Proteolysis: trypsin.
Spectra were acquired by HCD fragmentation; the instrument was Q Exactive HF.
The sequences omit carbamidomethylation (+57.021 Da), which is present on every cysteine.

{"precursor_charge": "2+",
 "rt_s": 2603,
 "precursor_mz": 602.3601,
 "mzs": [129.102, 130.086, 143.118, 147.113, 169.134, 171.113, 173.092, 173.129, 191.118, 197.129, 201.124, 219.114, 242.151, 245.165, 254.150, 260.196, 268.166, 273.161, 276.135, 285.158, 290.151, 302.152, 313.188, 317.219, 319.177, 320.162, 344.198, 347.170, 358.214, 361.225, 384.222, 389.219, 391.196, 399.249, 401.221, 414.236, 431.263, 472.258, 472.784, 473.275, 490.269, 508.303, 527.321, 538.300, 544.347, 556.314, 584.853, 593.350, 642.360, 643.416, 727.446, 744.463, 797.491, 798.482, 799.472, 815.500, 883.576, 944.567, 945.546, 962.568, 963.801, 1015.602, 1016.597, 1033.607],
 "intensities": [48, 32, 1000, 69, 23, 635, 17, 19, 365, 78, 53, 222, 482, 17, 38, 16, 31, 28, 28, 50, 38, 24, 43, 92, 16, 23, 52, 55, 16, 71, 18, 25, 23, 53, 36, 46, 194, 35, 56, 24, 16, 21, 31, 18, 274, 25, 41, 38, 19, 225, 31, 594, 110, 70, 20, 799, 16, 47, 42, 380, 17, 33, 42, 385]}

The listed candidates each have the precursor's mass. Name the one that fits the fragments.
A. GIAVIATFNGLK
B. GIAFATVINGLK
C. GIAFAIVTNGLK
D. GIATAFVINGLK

Chosen: B (GIAFATVINGLK).

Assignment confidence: 99%
Identified fragments:
147.11 y1
260.20 y2
317.22 y3
431.26 y4
544.35 y5
643.42 y6
744.46 y7
815.50 y8
962.57 y9
1033.61 y10
171.11 b2
242.15 b3
389.22 b4
129.10 y1-18
130.09 y1-17
414.24 y4-17
527.32 y5-17
797.49 y8-18
798.48 y8-17
399.25 y8-18(2+)
944.57 y9-18
945.55 y9-17
472.78 y9-18(2+)
473.28 y9-17(2+)
1015.60 y10-18
508.30 y10-18(2+)
642.36 b7-18
143.12 a2
361.23 a4
593.35 precursor-18(2+)
173.09 int AT
173.13 int TV-28
191.12 int AF-28
201.12 int TV
219.11 int AF
285.16 int ING
290.15 int AFA
302.15 int FAT-18
320.16 int FAT
384.22 int VING
391.20 int AFAT